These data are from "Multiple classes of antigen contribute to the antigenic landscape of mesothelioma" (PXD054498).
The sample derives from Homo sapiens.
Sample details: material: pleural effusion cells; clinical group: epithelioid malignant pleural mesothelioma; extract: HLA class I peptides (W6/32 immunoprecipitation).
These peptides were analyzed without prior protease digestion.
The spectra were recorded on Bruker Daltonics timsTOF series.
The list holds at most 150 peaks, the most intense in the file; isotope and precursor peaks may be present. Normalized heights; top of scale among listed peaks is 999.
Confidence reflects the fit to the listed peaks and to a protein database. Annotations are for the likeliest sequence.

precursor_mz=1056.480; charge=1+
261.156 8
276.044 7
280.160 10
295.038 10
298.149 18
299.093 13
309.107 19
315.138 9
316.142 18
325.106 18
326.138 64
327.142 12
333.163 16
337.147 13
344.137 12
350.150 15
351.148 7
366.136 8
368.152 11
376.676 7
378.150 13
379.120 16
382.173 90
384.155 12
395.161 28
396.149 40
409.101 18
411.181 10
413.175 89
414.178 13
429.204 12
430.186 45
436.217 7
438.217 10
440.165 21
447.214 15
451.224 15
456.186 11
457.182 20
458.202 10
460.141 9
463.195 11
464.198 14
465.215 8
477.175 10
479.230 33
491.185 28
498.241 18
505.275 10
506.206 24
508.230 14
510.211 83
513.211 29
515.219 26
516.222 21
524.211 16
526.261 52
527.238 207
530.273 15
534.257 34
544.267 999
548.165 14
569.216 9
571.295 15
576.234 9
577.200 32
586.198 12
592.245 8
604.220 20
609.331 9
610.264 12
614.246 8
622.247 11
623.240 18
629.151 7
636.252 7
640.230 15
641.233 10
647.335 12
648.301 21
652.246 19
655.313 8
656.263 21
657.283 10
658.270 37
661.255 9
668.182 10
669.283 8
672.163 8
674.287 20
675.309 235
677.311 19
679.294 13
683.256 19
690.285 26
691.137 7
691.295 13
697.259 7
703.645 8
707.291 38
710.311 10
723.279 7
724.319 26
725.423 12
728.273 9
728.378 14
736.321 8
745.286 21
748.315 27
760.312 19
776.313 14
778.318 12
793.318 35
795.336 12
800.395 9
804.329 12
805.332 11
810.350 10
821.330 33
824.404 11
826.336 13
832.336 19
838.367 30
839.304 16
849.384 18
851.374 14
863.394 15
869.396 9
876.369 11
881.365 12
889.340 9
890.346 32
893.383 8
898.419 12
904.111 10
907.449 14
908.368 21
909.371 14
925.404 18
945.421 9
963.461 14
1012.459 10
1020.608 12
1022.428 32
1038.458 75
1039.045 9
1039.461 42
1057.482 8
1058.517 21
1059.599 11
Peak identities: y4 447.21, y5 544.27, y6 675.31, b3 382.17, b4 513.21, b5 610.26, b6 724.32, y4-H2O 429.20, y4-NH3 430.19, y5-H2O 526.26, y5-NH3 527.24, y6-NH3 658.27, b5-H2O 592.25, b6-NH3 707.29, b7-NH3 821.33, b8-NH3 908.37, parent-H2O 1038.46, int. PNN 326.14, int. PNNS 413.18, int. MPNN 457.18, int. AYMP 463.20, int. YMPN 506.21, int. PNN isotope 327.14, int. PNNS isotope 414.18, b8-NH3 isotope 909.37, parent-H2O isotope 1039.46
Matches:
* FAYMPNNSL	very strong, 99%
Modifications: none
Calculated mass: 1055.4746 Da
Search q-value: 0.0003
Observed mass: 1055.473 Da